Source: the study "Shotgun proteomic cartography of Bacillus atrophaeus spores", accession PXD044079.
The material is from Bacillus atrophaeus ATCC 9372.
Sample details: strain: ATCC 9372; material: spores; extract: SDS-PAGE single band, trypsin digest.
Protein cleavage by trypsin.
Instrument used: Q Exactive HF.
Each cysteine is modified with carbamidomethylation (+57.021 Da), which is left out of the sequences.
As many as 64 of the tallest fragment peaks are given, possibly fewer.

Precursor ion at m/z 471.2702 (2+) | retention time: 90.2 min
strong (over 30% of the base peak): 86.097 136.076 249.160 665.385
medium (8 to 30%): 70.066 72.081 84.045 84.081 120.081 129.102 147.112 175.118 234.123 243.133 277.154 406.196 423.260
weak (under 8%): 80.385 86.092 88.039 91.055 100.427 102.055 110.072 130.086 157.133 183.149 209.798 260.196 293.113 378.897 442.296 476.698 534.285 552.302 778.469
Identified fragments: y1 +K = 147.112; y2 +L = 260.196; y3 +Y = 423.260; y4 +E = 552.302; y5 +I = 665.385; y6 +L = 778.469; b2 +YL = 277.154; y1-18 = 129.102; y1-17 = 130.086; y4-18 = 534.285; a2 = 249.160; internal-IE = 243.133; internal-EY = 293.113; internal-IEY = 406.196; immonium E-18 = 84.045; immonium K-17 = 84.081; immonium L/I = 86.097; immonium E = 102.055; immonium Y = 136.076
Peptide: YLIEYLK
Reliability: 0.99
PTMs: none
Molecular formula: C47H72N8O12
Precursor error: -1.2 ppm
Bonds covered: 6 of 6
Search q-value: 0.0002
Protein match: Metal-dependent carboxypeptidase (BATR1942_08895, A0ABN3ZD92)
Protein positions: 486-492
Taxon: Bacillus atrophaeus
Residues the ladder does not order: none